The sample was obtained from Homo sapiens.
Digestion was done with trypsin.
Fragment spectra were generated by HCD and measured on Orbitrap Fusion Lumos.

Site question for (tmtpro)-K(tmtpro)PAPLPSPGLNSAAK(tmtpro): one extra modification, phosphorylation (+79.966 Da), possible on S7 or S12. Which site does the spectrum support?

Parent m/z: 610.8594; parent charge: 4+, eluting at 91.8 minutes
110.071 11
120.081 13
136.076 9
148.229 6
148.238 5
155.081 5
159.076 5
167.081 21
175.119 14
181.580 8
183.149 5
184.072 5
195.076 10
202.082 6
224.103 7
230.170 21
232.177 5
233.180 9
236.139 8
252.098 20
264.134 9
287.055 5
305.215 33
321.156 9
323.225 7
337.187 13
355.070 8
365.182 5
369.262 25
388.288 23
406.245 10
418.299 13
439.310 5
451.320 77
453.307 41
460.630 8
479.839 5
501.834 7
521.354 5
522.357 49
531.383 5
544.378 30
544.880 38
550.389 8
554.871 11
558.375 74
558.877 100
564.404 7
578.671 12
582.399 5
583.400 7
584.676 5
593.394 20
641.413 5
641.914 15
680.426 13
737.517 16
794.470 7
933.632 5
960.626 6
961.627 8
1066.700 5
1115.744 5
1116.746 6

S7, not S12, is consistent with y4 at 680.426 and y5 at 794.470. S7 bears the modification, and the peptide is (tmtpro)-K(tmtpro)PAPLPS(ph)PGLNSAAK(tmtpro).

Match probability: 99%
Fragment ions: 451.320 = y1; 522.357 = y2; 593.394 = y3; 680.426 = y4; 794.470 = y5; 737.517 = b1; 369.262 = b1 2+; 453.307 = b3 2+; 501.834 = b4 2+; 1115.744 = b5; 558.375 = b5 2+; 641.413 = b7-H3PO4 2+; 305.215 = cleaved tag; 558.877 = b5 2+ isotope; 1116.746 = b5 isotope